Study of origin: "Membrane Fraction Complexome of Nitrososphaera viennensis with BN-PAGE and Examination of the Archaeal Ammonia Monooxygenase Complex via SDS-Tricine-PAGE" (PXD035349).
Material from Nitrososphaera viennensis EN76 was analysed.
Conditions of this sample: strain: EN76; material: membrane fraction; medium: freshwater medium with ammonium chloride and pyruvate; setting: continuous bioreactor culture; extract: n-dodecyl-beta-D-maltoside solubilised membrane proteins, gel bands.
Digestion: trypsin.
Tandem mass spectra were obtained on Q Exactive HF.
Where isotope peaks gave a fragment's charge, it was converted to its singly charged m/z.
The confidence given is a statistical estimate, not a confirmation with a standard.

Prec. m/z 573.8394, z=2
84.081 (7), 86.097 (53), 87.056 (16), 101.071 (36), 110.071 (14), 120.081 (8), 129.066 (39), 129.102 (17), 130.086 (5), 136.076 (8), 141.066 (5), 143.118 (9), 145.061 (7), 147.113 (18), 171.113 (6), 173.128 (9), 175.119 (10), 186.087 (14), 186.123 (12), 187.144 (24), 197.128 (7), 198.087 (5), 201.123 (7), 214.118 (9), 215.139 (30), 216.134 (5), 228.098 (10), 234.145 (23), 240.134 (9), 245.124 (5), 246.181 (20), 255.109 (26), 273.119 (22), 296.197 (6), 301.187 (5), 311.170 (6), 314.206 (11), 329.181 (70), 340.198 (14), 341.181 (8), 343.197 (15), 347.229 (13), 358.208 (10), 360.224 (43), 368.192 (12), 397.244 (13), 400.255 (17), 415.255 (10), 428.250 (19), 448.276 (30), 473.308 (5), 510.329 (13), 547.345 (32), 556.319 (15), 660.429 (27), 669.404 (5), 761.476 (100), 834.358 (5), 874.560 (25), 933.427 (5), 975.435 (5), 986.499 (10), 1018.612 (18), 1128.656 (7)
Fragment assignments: [(147.113, "y1"), (234.145, "y2"), (347.229, "y3"), (448.276, "y4"), (547.345, "y5"), (660.429, "y6"), (761.476, "y7"), (874.560, "y8"), (1018.612, "y10"), (129.066, "b2"), (186.087, "b3"), (273.119, "b4"), (129.102, "y1-H2O"), (130.086, "y1-NH3"), (216.134, "y2-H2O"), (255.109, "b4-H2O"), (368.192, "b5-H2O"), (101.071, "a2"), (245.124, "a4"), (145.061, "int(GS)"), (173.128, "int(SI-CO)"), (187.144, "int(IT-CO)"), (197.128, "int(IT-H2O)"), (201.123, "int(SI)"), (215.139, "int(IT)"), (296.197, "int(TIV-H2O)"), (314.206, "int(TIV)"), (329.181, "int(AGSI)"), (415.255, "int(SITI)"), (84.081, "imm(K-NH3)"), (86.097, "imm(L/I)")]
Peptide candidates:
1. GAGSITIVTISK: 0.99
Theoretical neutral mass: 1145.6656 Da; Error: -1.2 ppm; Matched intensity: 66%; Cleavages seen: 10 of 11; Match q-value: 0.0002; Protein match: SpaA-like prealbumin fold domain-containing protein (NVIE_030270, A0A060HLB2)